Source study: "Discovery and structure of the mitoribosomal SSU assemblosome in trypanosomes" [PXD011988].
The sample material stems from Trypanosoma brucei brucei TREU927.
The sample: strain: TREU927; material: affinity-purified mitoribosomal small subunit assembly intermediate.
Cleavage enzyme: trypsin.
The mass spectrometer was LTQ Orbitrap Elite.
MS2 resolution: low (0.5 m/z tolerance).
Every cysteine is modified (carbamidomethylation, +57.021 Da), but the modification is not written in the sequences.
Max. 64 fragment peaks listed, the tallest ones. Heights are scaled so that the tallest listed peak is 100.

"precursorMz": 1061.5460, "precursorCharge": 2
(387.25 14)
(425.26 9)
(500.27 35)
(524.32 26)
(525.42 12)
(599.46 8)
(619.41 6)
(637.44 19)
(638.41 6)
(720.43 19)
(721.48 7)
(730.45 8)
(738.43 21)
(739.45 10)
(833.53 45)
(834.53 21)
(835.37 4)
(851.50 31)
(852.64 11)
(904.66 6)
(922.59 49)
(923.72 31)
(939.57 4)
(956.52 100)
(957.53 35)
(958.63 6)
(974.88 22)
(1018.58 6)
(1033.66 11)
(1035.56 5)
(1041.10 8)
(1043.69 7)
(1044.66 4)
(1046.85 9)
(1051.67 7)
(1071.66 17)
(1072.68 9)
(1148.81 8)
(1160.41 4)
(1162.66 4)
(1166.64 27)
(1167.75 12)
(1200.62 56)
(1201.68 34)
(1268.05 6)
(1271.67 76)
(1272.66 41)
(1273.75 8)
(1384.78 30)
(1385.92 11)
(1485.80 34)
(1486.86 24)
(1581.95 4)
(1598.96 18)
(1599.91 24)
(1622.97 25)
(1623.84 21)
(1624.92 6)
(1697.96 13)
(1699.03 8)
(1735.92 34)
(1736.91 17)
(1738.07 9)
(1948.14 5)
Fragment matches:
mz,ion
387.25,y3 +PDR
500.27,y4 +L
599.46,y5 +V
730.45,y6 +M
956.52,y8 +PE
1071.66,y9 +D
1200.62,y10 +E
1271.67,y11 +A
1384.78,y12 +L
1485.80,y13 +T
1598.96,y14 +L
1697.96,y15 +V
425.26,b4
524.32,b5 +V
637.44,b6 +L
738.43,b7 +T
851.50,b8 +L
922.59,b9 +A
1051.67,b10 +E
1166.64,b11 +D
1622.97,b15
1735.92,b16 +L
939.57,y8-NH3
1581.95,y14-NH3
619.41,b6-H2O
720.43,b7-H2O
833.53,b8-H2O
904.66,b9-H2O
1033.66,b10-H2O
974.88,y17++ or b18++
525.42,b5 iso1
638.41,b6 iso1
739.45,b7 iso1
834.53,b8-H2O iso1
852.64,b8 iso1
923.72,b9 iso1
957.53,y8 iso1
1072.68,y9 iso1
1167.75,b11 iso1
1201.68,y10 iso1
1272.66,y11 iso1
1385.92,y12 iso1
1486.86,y13 iso1
1623.84,b15 iso1
1699.03,y15 iso1
1736.91,b16 iso1
Peptide matches: {"SSHLVLTLAEDPEMVLPDR": "almost certain"}
Modifications: none; Chemical formula: C92H152N24O31S; Calculated monoisotopic mass: 2121.0776 Da; Share of listed intensity explained: 89%; Bonds covered: 12 of 18; Observed mass: 2121.077 Da; Order not fixed by the main ion series: S1-L4, P12-E13, P17-R19